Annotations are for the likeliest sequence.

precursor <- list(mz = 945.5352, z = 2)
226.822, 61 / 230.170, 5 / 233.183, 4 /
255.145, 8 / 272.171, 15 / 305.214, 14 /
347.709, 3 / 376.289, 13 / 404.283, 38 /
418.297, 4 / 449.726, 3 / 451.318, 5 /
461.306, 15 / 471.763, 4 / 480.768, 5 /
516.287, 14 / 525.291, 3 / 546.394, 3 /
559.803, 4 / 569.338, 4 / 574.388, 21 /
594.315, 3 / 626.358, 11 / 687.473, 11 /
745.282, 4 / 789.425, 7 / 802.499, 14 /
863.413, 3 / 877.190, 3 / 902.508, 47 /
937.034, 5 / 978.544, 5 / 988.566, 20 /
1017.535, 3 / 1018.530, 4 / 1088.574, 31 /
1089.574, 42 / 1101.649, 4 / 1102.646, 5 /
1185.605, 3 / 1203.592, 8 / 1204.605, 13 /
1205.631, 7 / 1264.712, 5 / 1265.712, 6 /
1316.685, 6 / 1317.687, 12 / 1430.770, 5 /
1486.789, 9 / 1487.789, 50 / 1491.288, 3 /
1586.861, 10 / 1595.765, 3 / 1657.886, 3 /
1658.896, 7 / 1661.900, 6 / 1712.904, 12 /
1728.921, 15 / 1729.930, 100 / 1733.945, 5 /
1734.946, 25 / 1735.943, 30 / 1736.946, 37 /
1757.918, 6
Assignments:
y8	902.51
b1	404.28
y10	1088.57
b3	574.39
b7	988.57
b2	461.31
y2	272.17
cleaved tag	305.21
b5	802.50
a1	376.29
y6	626.36
b4	687.47
y14	1486.79
y11	1203.59
y2-NH3	255.15
y7	789.43
y12	1316.69
b9 iso1	1265.71
b8 iso1	1102.65
b9	1264.71
b8	1101.65
y9 iso1	1018.53
y5	569.34
y9	1017.54
a3	546.39
Potential peptides:
* (tmtpro)-VGLLDADIYGPSIPR: 99%
Mods: a TMTpro tag on the N-terminus
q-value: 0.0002
Protein match: Iron-sulfur cluster carrier protein (mrp, Q6MNU8)
Precursor neutral mass: 1889.056 Da
Stretches of unproven order: P11-I13, P14-R15

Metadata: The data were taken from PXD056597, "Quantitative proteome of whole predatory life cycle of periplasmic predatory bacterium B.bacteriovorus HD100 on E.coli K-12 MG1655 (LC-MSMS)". organism=Bdellovibrio bacteriovorus HD100. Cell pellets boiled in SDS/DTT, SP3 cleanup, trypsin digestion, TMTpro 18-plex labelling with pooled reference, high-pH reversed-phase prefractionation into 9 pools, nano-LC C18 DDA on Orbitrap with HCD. Conditions of this sample: strain: HD100 and K-12 MG1655; material: cell pellet; genotype: wild type; medium: Ca/HEPES buffer. Peptides were generated by digestion with trypsin. Instrument of acquisition: Orbitrap Fusion Lumos.